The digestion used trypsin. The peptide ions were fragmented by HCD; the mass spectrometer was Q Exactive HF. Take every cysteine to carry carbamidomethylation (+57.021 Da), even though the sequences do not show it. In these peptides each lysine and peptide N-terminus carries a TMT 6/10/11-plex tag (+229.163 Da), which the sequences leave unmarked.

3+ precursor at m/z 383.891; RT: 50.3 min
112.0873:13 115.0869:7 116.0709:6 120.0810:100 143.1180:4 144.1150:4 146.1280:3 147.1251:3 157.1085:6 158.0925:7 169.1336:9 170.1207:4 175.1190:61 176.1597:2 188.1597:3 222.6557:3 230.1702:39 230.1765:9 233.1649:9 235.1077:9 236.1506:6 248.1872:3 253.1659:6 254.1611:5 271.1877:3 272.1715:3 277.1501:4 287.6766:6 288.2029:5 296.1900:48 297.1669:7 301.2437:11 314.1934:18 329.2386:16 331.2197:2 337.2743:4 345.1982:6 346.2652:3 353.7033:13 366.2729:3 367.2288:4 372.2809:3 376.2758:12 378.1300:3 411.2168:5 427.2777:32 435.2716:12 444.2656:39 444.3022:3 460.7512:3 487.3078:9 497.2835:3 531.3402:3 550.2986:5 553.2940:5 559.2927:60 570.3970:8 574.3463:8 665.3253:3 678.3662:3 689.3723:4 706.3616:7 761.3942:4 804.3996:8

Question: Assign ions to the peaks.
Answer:
120.08 → imm. F
175.12 → y1+
559.29 → b3+
296.19 → y4++
444.27 → b2+
230.17 → cleaved tag
427.28 → y3-NH3+
314.19 → y2-NH3+
329.24 → b1+
353.70 → y5++
112.09 → imm. R-NH3
301.24 → a1+
804.40 → y6-NH3+
574.35 → y4-NH3+
158.09 → y1-NH3+
706.36 → b4+
287.68 → y4-NH3++
157.11 → y1-H2O+
411.22 → y6++
689.37 → y5-NH3+
222.66 → y3++
378.13 → DDF internal
678.37 → a4+
444.30 → y3+
331.22 → y2+

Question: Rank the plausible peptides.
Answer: VDDFLRR
Confidence: high